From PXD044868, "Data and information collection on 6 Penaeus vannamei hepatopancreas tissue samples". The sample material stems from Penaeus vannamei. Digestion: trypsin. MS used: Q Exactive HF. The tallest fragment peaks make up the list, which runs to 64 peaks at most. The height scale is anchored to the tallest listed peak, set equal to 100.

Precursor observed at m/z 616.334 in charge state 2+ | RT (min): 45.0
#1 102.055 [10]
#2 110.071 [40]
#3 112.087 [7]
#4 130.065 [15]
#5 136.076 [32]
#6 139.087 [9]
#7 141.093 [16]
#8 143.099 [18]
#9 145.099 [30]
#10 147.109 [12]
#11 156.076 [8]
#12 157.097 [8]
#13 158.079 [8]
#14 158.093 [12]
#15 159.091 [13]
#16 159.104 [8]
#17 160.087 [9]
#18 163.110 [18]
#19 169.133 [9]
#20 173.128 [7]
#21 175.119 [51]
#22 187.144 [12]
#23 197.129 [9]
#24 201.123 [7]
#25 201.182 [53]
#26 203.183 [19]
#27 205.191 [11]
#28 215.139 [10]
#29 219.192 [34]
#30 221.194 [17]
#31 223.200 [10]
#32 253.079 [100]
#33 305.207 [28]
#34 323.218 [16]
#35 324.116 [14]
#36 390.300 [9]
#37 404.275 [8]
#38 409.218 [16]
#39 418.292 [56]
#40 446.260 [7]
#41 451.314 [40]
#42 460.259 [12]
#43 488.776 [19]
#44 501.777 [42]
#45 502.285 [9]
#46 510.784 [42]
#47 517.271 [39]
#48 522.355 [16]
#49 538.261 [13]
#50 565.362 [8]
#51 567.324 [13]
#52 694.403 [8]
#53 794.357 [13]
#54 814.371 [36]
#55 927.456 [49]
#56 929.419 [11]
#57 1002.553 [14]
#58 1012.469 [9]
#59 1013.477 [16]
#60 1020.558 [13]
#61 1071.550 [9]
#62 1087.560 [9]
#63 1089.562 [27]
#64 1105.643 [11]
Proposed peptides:
1. (+304.21)-IFEESFR (confidence 70%)
2. (+304.21)-LFEEFSR (confidence 25%)
Another sequence also explains some of the peaks.
Measured neutral mass: 1230.653 Da
Matched peaks (top candidate): 102.055: imm. E | 112.087: imm. R-NH3 | 158.093: y1-NH3 | 175.119: y1 | 390.300: a1 | 409.218: y3 | 418.292: b1 | 538.261: y4 | 565.362: b2 | 694.403: b3 | 814.371: y6